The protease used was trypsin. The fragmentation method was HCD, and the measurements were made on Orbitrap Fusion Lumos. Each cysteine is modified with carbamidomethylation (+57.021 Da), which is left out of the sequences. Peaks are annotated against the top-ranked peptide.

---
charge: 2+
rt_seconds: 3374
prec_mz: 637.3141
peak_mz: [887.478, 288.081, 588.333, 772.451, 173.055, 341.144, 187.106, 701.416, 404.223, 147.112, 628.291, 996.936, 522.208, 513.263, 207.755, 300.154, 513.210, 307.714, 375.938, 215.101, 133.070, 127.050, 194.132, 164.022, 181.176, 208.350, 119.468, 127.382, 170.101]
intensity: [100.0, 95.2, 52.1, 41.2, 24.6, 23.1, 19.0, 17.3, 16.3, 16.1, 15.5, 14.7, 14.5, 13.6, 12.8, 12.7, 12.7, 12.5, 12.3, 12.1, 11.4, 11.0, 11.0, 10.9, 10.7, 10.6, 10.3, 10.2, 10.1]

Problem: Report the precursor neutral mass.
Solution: (m/z − 1.00728) × 2 = 1272.614 Da.

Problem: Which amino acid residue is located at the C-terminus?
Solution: K, lysine.

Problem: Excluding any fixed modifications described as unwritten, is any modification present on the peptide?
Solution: No reportable modification.

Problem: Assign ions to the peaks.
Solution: y8+ 887.478 | b3+ 288.081 | y5+ 588.333 | y7+ 772.451 | b2+ 173.055 | internal-DV-CO 187.106 | y6+ 701.416 | y1+ 147.112 | internal-DAI 300.154 | internal-DV 215.101

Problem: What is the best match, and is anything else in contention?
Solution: GDDVDAIEQAIK
Probability correct: 99%

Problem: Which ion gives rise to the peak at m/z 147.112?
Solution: The m/z 147.112 peak is y1+, meaning the last residue (K), charge 1+.

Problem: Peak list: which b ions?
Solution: b2 and b3.